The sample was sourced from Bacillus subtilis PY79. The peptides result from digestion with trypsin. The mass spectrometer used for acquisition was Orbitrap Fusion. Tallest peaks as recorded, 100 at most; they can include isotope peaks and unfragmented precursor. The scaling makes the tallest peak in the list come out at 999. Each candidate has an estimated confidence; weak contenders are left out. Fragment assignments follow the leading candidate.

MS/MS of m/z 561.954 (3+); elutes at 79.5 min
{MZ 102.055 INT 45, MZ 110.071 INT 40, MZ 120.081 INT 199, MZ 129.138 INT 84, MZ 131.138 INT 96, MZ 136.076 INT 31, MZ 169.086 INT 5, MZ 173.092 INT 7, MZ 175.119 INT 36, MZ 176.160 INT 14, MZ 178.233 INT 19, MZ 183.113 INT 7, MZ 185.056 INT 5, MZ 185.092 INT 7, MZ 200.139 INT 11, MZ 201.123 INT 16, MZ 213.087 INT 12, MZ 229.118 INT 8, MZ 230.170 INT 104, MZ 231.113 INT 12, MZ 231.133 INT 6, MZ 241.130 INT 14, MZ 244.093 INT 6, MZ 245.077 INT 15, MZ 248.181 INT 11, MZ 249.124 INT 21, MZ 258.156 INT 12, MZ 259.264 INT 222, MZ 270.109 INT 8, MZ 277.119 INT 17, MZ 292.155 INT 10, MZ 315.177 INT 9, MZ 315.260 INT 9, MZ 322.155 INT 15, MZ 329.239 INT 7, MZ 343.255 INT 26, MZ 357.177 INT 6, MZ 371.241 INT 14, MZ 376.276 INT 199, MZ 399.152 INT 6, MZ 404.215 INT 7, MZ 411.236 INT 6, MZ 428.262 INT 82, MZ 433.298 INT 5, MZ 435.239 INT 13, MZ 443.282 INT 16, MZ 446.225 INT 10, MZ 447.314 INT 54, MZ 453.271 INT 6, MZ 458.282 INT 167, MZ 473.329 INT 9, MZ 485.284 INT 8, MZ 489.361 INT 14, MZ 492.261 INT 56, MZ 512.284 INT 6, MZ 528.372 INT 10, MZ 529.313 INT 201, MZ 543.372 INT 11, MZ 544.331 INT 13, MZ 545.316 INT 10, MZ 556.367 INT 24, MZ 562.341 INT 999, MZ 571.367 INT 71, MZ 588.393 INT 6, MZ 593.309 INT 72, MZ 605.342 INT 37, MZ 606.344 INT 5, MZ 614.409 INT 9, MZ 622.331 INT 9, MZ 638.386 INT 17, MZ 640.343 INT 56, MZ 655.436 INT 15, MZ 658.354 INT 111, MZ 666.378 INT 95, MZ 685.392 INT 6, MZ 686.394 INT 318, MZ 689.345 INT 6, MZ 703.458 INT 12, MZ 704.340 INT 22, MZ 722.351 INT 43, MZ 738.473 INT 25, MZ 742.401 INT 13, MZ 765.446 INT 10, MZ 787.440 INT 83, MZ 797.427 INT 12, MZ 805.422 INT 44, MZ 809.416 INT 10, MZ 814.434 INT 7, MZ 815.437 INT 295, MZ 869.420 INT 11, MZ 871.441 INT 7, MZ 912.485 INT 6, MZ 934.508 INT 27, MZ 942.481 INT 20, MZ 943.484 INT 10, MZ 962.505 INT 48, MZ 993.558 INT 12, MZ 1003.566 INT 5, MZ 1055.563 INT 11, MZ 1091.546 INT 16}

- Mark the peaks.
  175.12 is y1, 322.16 is y2, 435.24 is y3, 492.26 is y4, 593.31 is y5, 722.35 is y6, 869.42 is y7, 343.26 is b1, 458.28 is b2, 571.37 is b3, 686.39 is b4, 815.44 is b5, 962.51 is b6, 1091.55 is b7, 258.16 is y2-CH4SO, 371.24 is y3-CH4SO, 428.26 is y4-CH4SO, 529.31 is y5-CH4SO, 658.35 is y6-CH4SO, 704.34 is y6-H2O, 805.42 is y7-CH4SO, 797.43 is b5-H2O, 315.26 is a1, 543.37 is a3, 787.44 is a5, 934.51 is a6, 201.12 is internal DI-CO, 229.12 is internal DI, 245.08 is internal DE, 249.12 is internal EF-CO, 277.12 is internal EF, 102.06 is immonium E, 120.08 is immonium F, 230.17 is cleaved tag, 129.14 is reporter ion, 131.14 is reporter ion

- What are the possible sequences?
  [TMT6plex]-LDIDEFETGLM[Oxidation]R
Est. probability: 99%

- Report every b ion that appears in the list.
  b1, b2, b3, b4, b5, b6 and b7.